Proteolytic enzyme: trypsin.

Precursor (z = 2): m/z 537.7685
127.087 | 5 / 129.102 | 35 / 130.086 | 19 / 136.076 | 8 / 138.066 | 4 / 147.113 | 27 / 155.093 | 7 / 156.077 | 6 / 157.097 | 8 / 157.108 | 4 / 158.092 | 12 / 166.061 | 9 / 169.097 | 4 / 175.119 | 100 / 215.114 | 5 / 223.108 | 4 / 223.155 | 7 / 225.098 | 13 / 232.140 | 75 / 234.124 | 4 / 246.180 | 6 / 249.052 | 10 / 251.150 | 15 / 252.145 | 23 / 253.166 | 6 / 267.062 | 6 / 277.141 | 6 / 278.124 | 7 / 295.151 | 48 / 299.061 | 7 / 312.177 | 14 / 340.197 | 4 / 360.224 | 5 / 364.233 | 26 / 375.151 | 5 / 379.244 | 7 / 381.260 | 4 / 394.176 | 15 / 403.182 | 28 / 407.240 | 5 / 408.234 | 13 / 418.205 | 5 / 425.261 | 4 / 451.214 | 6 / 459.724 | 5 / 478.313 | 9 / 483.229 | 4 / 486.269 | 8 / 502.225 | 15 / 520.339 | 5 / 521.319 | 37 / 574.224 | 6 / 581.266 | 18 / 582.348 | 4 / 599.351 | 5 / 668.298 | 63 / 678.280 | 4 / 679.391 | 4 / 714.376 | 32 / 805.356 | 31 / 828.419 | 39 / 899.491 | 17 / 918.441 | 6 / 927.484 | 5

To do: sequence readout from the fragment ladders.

Precursor record: m/z 537.7685 | charge 2+ | neutral mass 1073.522 Da.

y ladder (C-terminus first), start = water + proton (19.018):
y1 175.119: +156.101 = R
y2 232.140: +57.021 = G
y(n) 418.205: +186.065 = a gap consistent with W, or A + D, or E + G
y(n) 581.266: +163.061 = Y
y(n) 668.298: +87.032 = S
y(n) 805.356: +137.058 = H
y(n) 918.441: +113.085 = L/I
Between the last y ion and the whole peptide (MH+): 156.09 = a gap consistent with R, or G + V

b ions, from the N-terminus, starting at a proton (1.007):
b(n) 157.097: +156.090 = a gap consistent with R, or G + V
b(n) 407.240: +250.143 = a gap consistent with H + L/I

That gives (156.090 Da)LHSY(186.065 Da)GR; these steps do not settle the rest. Mass does not tell L from I, so L stands for either.

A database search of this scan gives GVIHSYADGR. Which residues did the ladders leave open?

156.090 = GV (calculated 156.090)
186.065 = AD (calculated 186.064)
Total: 1073.525 Da calculated, 1073.522 Da from the precursor.

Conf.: 99%
Fragment assignments: 129.10: a2; 136.08: immonium Y; 157.10: b2; 157.11: y1-H2O; 158.09: y1-NH3; 175.12: y1; 215.11: y2-NH3; 223.16: internal-IH-CO; 225.10: internal-HS; 232.14: y2; 251.15: internal-IH; 379.24: a4; 394.18: y7-H2O 2+; 403.18: y7 2+; 407.24: b4; 418.21: y4; 451.21: y8-NH3 2+; 459.72: y8 2+; 581.27: y5; 668.30: y6; 805.36: y7; 918.44: y8